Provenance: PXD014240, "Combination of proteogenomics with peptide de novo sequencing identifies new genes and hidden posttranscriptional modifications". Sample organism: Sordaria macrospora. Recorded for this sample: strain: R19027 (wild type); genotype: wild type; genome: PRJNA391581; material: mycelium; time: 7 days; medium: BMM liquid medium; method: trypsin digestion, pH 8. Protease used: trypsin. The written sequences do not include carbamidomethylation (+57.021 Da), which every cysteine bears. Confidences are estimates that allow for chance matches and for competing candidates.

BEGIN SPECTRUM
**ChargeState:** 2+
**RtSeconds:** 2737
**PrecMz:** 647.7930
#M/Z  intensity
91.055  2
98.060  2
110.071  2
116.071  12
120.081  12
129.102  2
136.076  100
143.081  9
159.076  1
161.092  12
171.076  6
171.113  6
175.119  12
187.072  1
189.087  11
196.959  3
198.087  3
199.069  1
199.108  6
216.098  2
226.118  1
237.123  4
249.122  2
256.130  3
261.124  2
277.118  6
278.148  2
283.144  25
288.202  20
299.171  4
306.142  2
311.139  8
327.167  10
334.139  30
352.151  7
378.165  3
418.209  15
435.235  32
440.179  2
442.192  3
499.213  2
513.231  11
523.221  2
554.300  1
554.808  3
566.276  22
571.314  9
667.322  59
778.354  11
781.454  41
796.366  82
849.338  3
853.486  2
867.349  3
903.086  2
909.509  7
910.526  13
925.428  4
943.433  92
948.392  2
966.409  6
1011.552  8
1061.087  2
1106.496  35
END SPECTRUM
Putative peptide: STYFETMPYR (99%)
PTMs: none | Molecular formula: C59H83N13O18S | Monoisotopic mass: 1293.5700 Da | Share of listed intensity explained: 73% | Backbone bonds with an ion: 7 of 9 | From protein: Serine hydroxymethyltransferase (SMACR_03713, A0A8S9A4H1) | Peptide ends: one end was not made by the enzyme | Residues the ladder does not order: S1-T2, P8-Y9
Annotated peaks: 175.119 (y1), 435.235 (y3), 566.276 (y4), 667.322 (y5), 796.366 (y6), 943.433 (y7), 1106.496 (y8), 189.087 (b2), 352.151 (b3), 418.209 (y3-NH3), 778.354 (y6-H2O), 925.428 (y7-H2O), 171.076 (b2-H2O), 334.139 (b3-H2O), 161.092 (a2), 249.122 (internal FE-CO), 261.124 (internal PY), 277.118 (internal FE), 283.144 (internal YF-CO), 311.139 (internal YF), 378.165 (internal FET), 440.179 (internal YFE), 120.081 (imm(F)), 136.076 (imm(Y))